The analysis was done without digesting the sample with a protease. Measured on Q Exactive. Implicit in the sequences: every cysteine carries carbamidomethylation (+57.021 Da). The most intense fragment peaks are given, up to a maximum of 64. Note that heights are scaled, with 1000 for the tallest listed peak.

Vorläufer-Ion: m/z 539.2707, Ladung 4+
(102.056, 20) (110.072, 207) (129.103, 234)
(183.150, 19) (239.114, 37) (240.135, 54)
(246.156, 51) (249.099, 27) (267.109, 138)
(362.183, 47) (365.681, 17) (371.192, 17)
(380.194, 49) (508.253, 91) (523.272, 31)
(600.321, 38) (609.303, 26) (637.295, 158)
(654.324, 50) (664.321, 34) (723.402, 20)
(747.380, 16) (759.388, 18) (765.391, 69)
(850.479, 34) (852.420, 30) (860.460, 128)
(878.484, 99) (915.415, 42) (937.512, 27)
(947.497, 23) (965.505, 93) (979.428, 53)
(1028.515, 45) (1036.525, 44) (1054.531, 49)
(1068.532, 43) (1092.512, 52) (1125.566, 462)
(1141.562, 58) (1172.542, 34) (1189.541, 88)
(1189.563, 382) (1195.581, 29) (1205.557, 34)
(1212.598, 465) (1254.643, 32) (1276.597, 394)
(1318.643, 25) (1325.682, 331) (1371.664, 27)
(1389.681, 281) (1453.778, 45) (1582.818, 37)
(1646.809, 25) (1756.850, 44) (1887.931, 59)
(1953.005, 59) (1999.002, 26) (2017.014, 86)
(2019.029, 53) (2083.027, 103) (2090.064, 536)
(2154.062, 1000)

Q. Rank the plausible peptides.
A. HELQEKLSPLGEEM(ox)RDRA (prob. 99%)

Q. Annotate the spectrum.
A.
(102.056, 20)[E immonium] (110.072, 207)[H immonium] (129.103, 234)[none]
(183.150, 19)[none] (239.114, 37)[a2] (240.135, 54)[none]
(246.156, 51)[y2] (249.099, 27)[b2-H2O] (267.109, 138)[b2]
(362.183, 47)[b3-H2O] (365.681, 17)[none] (371.192, 17)[ELQ internal]
(380.194, 49)[b3] (508.253, 91)[b4] (523.272, 31)[b9-NH3++]
(600.321, 38)[y5-CH4SO] (609.303, 26)[a5] (637.295, 158)[b5]
(654.324, 50)[none] (664.321, 34)[y5] (723.402, 20)[none]
(747.380, 16)[b6-H2O] (759.388, 18)[y13++] (765.391, 69)[b6]
(850.479, 34)[none] (852.420, 30)[none] (860.460, 128)[b7-H2O]
(878.484, 99)[none] (915.415, 42)[none] (937.512, 27)[a8]
(947.497, 23)[b8-H2O] (965.505, 93)[b8] (979.428, 53)[y8]
(1028.515, 45)[y9-CH4SO] (1036.525, 44)[none] (1054.531, 49)[none]
(1068.532, 43)[none] (1092.512, 52)[y9] (1125.566, 462)[y10-CH4SO]
(1141.562, 58)[none] (1172.542, 34)[y10-NH3] (1189.541, 88)[none]
(1189.563, 382)[y10] (1195.581, 29)[none] (1205.557, 34)[none]
(1212.598, 465)[y11-CH4SO] (1254.643, 32)[none] (1276.597, 394)[y11]
(1318.643, 25)[none] (1325.682, 331)[y12-CH4SO] (1371.664, 27)[y12-H2O]
(1389.681, 281)[y12] (1453.778, 45)[y13-CH4SO] (1582.818, 37)[y14-CH4SO]
(1646.809, 25)[y14] (1756.850, 44)[none] (1887.931, 59)[none]
(1953.005, 59)[y17-CH4SO] (1999.002, 26)[y17-H2O] (2017.014, 86)[y17]
(2019.029, 53)[none] (2083.027, 103)[none] (2090.064, 536)[none]
(2154.062, 1000)[precursor]

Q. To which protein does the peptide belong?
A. Apolipoprotein A-I (APOA1, P02647), residues 159 to 176.

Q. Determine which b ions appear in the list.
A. b2, b3, b4, b5, b6 and b8.

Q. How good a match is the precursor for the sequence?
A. Theoretical m/z 539.2707; mass error +0.1 ppm.